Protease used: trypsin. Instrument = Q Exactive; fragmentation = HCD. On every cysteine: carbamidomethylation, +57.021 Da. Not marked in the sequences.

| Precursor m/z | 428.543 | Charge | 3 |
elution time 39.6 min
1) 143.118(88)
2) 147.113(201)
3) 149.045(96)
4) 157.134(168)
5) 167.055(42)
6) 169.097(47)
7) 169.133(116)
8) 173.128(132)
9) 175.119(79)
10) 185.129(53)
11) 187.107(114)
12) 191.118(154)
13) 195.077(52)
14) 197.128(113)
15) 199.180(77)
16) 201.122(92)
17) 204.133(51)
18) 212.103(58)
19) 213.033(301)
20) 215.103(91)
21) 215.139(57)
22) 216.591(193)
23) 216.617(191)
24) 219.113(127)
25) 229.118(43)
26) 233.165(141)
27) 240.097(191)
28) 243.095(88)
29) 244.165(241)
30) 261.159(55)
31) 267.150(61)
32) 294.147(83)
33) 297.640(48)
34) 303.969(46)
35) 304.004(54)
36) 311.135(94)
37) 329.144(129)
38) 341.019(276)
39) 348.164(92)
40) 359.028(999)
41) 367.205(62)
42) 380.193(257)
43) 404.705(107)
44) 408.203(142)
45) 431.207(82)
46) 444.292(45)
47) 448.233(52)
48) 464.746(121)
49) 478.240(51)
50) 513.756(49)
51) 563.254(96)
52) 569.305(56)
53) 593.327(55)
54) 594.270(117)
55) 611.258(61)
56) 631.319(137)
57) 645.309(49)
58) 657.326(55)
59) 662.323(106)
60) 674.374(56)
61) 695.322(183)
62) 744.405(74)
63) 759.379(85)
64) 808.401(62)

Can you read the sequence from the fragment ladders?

The precursor's neutral mass is 1282.607 Da, given m/z 428.543 and charge 3+.

Reading the y ions from the C-terminus, with water plus a proton (19.018) as the start:
y1 147.113: +128.095 = K
y2 294.147: +147.034 = M(+15.99)
y3 431.207: +137.060 = H
y4 594.270: +163.063 = Y
y5 695.322: +101.052 = T
y6 808.401: +113.079 = L/I
Intact peptide (MH+) less the final y ion: 475.21 = an open gap

Reading, N- to C-terminus: {475.21}LTYHM(ox)K (unresolved stretches are given as masses). Read L as L or I.

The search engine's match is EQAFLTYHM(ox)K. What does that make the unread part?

EQAF accounts for the 475.21 gap (calc. 475.207).
Peptide mass: 1282.602 Da (calculated).

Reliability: 0.99
Fragment annotation: y1+ (147.113); b2-H2O+ (240.097); y5+ (695.322); y5-CH4SO+ (631.319); b3+ (329.144); y4+ (594.270); y6++ (404.705); b3-H2O+ (311.135); y5++ (348.164); y2+ (294.147); y3+ (431.207); y6-CH4SO+ (744.405); y6+ (808.401); y7++ (478.240); y8++ (513.756); y4++ (297.640)